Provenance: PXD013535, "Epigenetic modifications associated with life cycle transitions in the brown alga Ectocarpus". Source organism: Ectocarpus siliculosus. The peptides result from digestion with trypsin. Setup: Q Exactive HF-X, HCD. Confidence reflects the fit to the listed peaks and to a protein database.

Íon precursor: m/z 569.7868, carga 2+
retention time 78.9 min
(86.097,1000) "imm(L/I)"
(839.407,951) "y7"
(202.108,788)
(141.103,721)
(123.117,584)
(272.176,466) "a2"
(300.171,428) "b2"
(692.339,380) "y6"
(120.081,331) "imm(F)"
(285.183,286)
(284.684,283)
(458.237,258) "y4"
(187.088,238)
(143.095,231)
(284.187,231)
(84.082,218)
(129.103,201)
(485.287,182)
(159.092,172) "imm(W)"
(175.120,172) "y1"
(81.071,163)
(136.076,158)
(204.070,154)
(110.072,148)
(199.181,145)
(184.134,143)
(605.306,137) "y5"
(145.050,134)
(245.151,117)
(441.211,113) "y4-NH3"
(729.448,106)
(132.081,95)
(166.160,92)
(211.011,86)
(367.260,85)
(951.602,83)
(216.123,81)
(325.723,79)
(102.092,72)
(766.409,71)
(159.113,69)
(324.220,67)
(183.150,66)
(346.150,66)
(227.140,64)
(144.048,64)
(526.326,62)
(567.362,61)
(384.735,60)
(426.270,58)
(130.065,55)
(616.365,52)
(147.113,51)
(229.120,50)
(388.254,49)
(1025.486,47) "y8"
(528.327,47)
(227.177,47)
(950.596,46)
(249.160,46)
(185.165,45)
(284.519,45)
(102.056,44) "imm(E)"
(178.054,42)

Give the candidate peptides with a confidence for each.
LWFSFPGER - 0.99

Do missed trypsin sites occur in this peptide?
No missed sites.

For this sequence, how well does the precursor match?
Using the theoretical m/z of 569.7876, one obtains an error of -1.5 ppm.

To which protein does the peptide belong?
PDZ domain-containing protein (Esi_0486_0010, D8LNJ5), residues 567 to 575.

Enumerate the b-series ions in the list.
b2.